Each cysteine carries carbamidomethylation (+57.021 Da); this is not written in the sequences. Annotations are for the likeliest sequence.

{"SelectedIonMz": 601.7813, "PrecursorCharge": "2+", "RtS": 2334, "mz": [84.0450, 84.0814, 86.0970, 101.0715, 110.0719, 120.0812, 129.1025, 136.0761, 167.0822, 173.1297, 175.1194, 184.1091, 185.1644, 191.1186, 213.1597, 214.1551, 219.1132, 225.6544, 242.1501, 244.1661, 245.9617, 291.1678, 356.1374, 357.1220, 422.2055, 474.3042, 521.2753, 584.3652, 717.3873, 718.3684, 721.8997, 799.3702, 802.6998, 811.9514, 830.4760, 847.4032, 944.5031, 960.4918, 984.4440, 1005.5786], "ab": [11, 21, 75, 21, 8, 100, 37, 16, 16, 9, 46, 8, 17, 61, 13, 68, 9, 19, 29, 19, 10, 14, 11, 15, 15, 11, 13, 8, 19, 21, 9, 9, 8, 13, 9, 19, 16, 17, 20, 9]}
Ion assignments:
291.1678  y3 +GSK
422.2055  y4 +M
521.2753  y5 +V
799.3702  y7 +YD
984.4440  y10 +GGA
219.1132  b2 +AF
129.1025  y1-H2O
191.1186  a2
84.0814  imm K-NH3
120.0812  imm F
136.0761  imm Y
Suggested sequence: AFGGAYDVMGSK - high, 90%
Mods: none
Calculated mass: 1201.5438 Da
Precursor error: +3.6 ppm
Share of listed intensity explained: 36%
Protein: Acyl-CoA carboxylase subunit beta (OGH68_23080, A0ABY6IAN4)
Precursor neutral mass: 1201.548 Da

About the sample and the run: Origin (species): Streptomyces peucetius subsp. caesius. Peptides were produced with trypsin as the protease. Tandem mass spectra were obtained on Q Exactive HF by means of HCD fragmentation.